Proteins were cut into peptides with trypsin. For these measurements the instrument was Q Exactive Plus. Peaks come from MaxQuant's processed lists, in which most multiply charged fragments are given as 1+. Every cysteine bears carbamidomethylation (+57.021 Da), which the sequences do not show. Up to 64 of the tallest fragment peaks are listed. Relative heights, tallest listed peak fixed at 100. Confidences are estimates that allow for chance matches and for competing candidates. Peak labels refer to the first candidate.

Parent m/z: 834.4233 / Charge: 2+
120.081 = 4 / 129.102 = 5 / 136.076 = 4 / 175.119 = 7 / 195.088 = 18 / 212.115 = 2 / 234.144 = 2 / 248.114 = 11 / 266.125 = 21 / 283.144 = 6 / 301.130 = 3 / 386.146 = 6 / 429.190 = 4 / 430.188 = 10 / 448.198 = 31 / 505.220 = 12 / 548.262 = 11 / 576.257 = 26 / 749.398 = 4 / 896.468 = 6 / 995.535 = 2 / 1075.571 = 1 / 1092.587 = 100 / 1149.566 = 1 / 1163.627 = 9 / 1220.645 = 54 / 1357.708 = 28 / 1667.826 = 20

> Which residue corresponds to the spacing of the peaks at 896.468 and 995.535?
Observed 99.067, residue mass 99.068, matched to valine (V).

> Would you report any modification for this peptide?
Negative.

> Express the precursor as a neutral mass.
1666.832 Da, found by subtracting 1.00728 from the m/z and multiplying the difference by 2.

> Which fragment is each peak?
[(175.119, "y1"), (749.398, "y7"), (896.468, "y8"), (995.535, "y9"), (1092.587, "y10"), (1163.627, "y11"), (1220.645, "y12"), (1357.708, "y13"), (448.198, "b3"), (505.220, "b4"), (576.257, "b5"), (1075.571, "y10-NH3"), (430.188, "b3-H2O"), (283.144, "a2"), (548.262, "a5"), (195.088, "HG internal"), (266.125, "HGA internal"), (301.130, "YH internal"), (429.190, "YHGA internal"), (120.081, "imm F"), (136.076, "imm Y")]

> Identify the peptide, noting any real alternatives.
#1 FYHGAPVFTSMAALR - 99%